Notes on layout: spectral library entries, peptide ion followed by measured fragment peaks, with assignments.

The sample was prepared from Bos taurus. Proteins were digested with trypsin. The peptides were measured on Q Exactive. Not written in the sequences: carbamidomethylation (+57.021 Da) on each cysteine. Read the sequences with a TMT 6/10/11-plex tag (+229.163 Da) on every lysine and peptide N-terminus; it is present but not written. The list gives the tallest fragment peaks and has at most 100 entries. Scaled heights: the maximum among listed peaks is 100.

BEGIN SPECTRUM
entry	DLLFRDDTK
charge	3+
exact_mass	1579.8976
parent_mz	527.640
peak_mz | I (%) | Ion
100.097 | 5 | 
102.056 | 4 | 
103.055 | 7 | 
110.072 | 18 | 
112.087 | 6 | imm R-17
115.087 | 10 | 
120.081 | 93 | imm F
136.076 | 10 | 
155.126 | 3 | 
156.121 | 3 | 
158.130 | 3 | 
159.091 | 4 | 
170.060 | 2 | 
173.149 | 5 | 
175.119 | 3 | 
175.156 | 5 | 
183.077 | 3 | 
183.149 | 3 | 
186.152 | 5 | 
188.074 | 3 | 
188.159 | 7 | 
199.181 | 3 | 
219.153 | 3 | 
229.168 | 4 | 
230.170 | 100 | tag ion
233.164 | 3 | 
247.197 | 3 | 
248.181 | 21 | 
262.155 | 3 | 
273.212 | 8 | 
287.150 | 8 | 
301.158 | 4 | 
304.163 | 3 | 
313.243 | 4 | 
320.200 | 3 | 
330.270 | 3 | 
343.254 | 4 | 
345.197 | 38 | b1
361.217 | 3 | 
370.135 | 3 | 
375.216 | 5 | y7^3+
376.276 | 33 | y1
423.729 | 6 | y5-17^2+
430.288 | 10 | a2
432.243 | 3 | y5^2+
437.771 | 8 | b5^2+
442.754 | 4 | 
446.776 | 9 | 
456.746 | 4 | 
458.281 | 35 | b2
477.217 | 3 | 
477.323 | 41 | y2
487.285 | 2 | 
495.284 | 13 | b6^2+
504.289 | 5 | 
505.213 | 4 | 
505.318 | 9 | 
512.964 | 5 | 
516.807 | 8 | 
521.634 | 4 | p-18^3+
543.374 | 5 | a3
548.330 | 3 | 
552.295 | 3 | 
552.798 | 41 | b7^2+
561.806 | 5 | 
562.315 | 6 | y7^2+
571.365 | 41 | b3
582.277 | 5 | 
592.351 | 13 | y3
612.326 | 17 | 
618.411 | 5 | 
618.862 | 24 | y8^2+
634.382 | 3 | 
646.803 | 3 | 
676.375 | 8 | 
689.367 | 4 | y4-18
703.386 | 4 | 
703.884 | 7 | 
707.377 | 17 | y4
711.894 | 6 | 
712.394 | 60 | 
713.896 | 37 | 
716.833 | 6 | 
718.435 | 10 | b4
728.387 | 2 | 
735.457 | 5 | 
760.397 | 5 | 
806.301 | 3 | 
846.450 | 6 | y5-17
879.458 | 3 | 
895.543 | 4 | 
896.551 | 5 | 
897.537 | 3 | 
947.461 | 5 | 
993.516 | 3 | y6-17
1079.597 | 6 | 
1082.584 | 3 | 
1249.624 | 3 | 
1266.661 | 13 | 
1272.665 | 7 | 
END SPECTRUM
Confidence in the match: secure